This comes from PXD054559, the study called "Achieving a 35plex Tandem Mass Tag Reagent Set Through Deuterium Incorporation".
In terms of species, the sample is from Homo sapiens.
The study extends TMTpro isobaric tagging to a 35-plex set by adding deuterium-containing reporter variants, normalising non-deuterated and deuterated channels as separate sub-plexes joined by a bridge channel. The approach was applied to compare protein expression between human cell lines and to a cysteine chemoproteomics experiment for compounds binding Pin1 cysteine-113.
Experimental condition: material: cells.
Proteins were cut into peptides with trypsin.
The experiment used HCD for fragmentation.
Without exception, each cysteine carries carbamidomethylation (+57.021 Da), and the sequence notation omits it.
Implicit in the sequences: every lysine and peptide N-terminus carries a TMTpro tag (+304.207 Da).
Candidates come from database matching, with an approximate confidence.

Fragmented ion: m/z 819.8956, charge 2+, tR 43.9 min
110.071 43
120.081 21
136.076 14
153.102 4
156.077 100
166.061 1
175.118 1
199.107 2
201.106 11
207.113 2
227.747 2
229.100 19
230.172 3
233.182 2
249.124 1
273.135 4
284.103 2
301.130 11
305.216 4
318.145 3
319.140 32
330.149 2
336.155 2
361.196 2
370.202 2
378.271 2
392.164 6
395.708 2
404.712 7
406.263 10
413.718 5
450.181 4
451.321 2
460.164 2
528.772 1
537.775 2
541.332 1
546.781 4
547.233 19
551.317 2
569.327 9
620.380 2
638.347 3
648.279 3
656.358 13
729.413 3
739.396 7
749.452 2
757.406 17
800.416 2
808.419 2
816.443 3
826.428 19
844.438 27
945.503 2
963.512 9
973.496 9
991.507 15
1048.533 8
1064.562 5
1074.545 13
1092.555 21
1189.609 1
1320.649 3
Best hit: TYSTSFTPMYH, probability 99%
Molecular formula: C69[13C]7H108N14[15N]2O22S
Theoretical neutral mass: 1637.7720 Da
Mass error: +2.8 ppm
Backbone bonds with an ion: 10 of 10
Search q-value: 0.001
Protein: Glutathione reductase, mitochondrial (GSR, P00390)
Residues: 442-452
Precursor neutral mass: 1637.777 Da
Termini: one end was not made by the enzyme
Order not fixed by the main ion series: none
Fragment assignments:
| m/z | ion |
|---|---|
| 156.08 | y1 |
| 319.14 | y2 |
| 450.18 | y3 |
| 547.23 | y4 |
| 648.28 | y5 |
| 406.26 | b1 |
| 569.33 | b2 |
| 656.36 | b3 |
| 757.41 | b4 |
| 844.44 | b5 |
| 991.51 | b6 |
| 1092.56 | b7 |
| 1189.61 | b8 |
| 1320.65 | b9 |
| 301.13 | y2-H2O |
| 551.32 | b2-H2O |
| 638.35 | b3-H2O |
| 739.40 | b4-H2O |
| 826.43 | b5-H2O |
| 973.50 | b6-H2O |
| 1074.55 | b7-H2O |
| 378.27 | a1 |
| 541.33 | a2 |
| 729.41 | a4 |
| 816.44 | a5 |
| 963.51 | a6 |
| 1064.56 | a7 |
| 199.11 | TP internal |
| 201.11 | PM-CO internal |
| 229.10 | PM internal |
| 249.12 | FT internal |
| 318.15 | TSF-H2O internal |
| 330.15 | TPM internal |
| 336.16 | TSF internal |
| 392.16 | PMY internal |
| 110.07 | imm. H |
| 120.08 | imm. F |
| 136.08 | imm. Y |
| 305.22 | tag ion |